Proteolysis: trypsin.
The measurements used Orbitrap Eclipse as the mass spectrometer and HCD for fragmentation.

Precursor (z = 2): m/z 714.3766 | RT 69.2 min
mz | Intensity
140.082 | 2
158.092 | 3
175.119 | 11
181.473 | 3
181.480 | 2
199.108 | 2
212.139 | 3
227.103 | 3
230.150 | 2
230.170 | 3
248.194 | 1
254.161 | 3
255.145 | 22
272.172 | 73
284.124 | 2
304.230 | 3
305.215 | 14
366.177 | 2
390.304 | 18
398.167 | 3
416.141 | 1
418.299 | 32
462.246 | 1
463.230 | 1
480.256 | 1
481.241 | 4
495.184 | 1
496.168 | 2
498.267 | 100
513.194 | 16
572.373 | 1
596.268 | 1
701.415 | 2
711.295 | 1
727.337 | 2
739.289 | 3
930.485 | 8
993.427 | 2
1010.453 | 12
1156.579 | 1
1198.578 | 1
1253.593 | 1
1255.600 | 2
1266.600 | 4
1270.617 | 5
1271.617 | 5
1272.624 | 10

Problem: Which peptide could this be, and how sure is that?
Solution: [+304.2071]-LPGENDPEPR
Estimated probability: 99%

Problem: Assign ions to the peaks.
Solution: 175.119: y1; 272.172: y2; 498.267: y4; 727.337: y6; 1010.453: y9; 418.299: b1; 572.373: b3; 701.415: b4; 930.485: b6; 1156.579: b8; 158.092: y1-NH3; 254.161: y2-H2O; 255.145: y2-NH3; 480.256: y4-H2O; 481.241: y4-NH3; 596.268: y5-NH3; 993.427: y9-NH3; 390.304: a1; 199.108: int(PE-CO); 227.103: int(PE); 284.124: int(PGE); 398.167: int(PGEN); 416.141: int(GEND); 513.194: int(PGEND); 305.215: cleaved tag

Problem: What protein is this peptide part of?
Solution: Receptor-type tyrosine-protein phosphatase N2 (Ptprn2, P80560, Mus musculus), residues 250 to 259.

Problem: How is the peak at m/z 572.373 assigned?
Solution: m/z: 572.373 | Ion: b3 | Description: the first 3 residues (LPG), charge 1+

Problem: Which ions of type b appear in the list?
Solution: b1, b3, b4, b6 and b8.

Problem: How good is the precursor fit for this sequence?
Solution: Using the theoretical m/z of 714.3761, one obtains an error of +0.7 ppm.